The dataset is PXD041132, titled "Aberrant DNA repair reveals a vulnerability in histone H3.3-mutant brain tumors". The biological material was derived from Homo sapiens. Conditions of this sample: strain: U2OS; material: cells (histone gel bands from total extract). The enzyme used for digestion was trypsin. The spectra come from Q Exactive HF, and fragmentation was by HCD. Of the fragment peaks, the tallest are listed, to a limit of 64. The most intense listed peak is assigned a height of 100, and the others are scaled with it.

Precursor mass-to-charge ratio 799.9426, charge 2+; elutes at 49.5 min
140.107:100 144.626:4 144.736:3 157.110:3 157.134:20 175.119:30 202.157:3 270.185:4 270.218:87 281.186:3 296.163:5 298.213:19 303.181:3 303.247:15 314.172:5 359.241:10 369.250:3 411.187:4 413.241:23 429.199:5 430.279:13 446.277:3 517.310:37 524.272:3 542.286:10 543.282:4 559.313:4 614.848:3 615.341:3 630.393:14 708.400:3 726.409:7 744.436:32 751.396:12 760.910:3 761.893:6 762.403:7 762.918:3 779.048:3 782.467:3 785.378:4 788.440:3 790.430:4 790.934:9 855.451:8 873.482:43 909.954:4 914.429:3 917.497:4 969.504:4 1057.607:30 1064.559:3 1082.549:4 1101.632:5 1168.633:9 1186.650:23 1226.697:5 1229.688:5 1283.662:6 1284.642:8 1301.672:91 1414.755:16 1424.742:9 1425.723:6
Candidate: LIGEELAQLK[+72.0211]EQR
Estimated probability: 35%
Other possibilities: nothing close
Precursor neutral mass: 1597.871 Da
Matched peaks: {"157.110": "y1-H2O", "175.119": "y1", "296.163": "int ELA-H2O", "303.181": "y2", "314.172": "int ELA", "413.241": "b4", "429.199": "int IGEE", "524.272": "b5-H2O", "542.286": "b5", "708.400": "b7-H2O", "726.409": "b7", "790.934": "p-H2O^2", "873.482": "y6", "1057.607": "y8", "1168.633": "y9-H2O", "1186.650": "y9"}